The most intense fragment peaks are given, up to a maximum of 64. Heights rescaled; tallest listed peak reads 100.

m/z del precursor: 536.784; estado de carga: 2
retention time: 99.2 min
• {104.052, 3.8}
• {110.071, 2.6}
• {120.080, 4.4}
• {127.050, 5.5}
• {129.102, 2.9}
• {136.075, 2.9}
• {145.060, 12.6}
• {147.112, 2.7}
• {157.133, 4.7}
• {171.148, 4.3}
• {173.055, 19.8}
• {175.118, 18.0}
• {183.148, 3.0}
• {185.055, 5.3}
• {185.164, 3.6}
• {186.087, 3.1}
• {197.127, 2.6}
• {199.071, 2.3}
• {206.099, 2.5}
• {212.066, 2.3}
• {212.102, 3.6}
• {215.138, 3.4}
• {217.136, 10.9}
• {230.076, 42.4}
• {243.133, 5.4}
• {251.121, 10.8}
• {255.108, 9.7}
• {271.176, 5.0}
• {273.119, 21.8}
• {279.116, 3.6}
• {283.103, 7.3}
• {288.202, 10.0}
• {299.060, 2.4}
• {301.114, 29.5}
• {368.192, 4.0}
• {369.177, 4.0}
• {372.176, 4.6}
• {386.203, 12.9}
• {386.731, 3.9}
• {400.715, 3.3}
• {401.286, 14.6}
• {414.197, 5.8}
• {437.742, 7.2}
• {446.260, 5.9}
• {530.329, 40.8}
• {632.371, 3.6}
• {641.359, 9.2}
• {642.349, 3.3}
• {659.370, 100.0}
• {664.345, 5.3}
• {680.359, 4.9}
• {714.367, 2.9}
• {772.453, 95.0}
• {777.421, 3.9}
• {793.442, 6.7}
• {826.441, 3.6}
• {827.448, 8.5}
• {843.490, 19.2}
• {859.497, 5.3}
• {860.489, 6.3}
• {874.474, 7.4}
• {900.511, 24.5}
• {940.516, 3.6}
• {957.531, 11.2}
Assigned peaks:
* 175.118 = y1+ +R
* 288.202 = y2+ +I
* 401.286 = y3+ +L
* 530.329 = y4+ +E
* 659.370 = y5+ +E
* 772.453 = y6+ +L
* 386.731 = y6++
* 843.490 = y7+ +A
* 900.511 = y8+ +G
* 957.531 = y9+ +G
* 173.055 = b2+ +N[+0.9840]G
* 230.076 = b3+ +G
* 301.114 = b4+ +A
* 414.197 = b5+ +L
* 271.176 = y2-NH3+
* 641.359 = y5-H2O+
* 642.349 = y5-NH3+
* 212.066 = b3-H2O+
* 283.103 = b4-H2O+
* 145.060 = a2+
* 273.119 = a4+
* 386.203 = a5+
* 186.087 = int GGA
* 215.138 = int LE-CO
* 243.133 = int LE
* 372.176 = int LEE
ID: N[+0.9840]GGALEELIR (0.99)
Modified residues: deamidation on N1 | Calculated mass: 1071.5560 Da | Cleavages seen: 9 of 9 | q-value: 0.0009 | Protein match: Dehydrogenase/reductase SDR family member 7B (DHRS7B, Q6IAN0) | Protein's organism: Homo sapiens | Order taken from the database: none

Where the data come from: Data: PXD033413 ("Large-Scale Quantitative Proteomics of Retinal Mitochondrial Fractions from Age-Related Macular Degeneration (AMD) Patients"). Sample from Homo sapiens. Experimental condition: material: retinal pigment epithelium, organelle-enriched fraction; clinical group: early AMD (Minnesota Grading System stage 2). Digested with trypsin. The mass spectrometer was Orbitrap Fusion Lumos.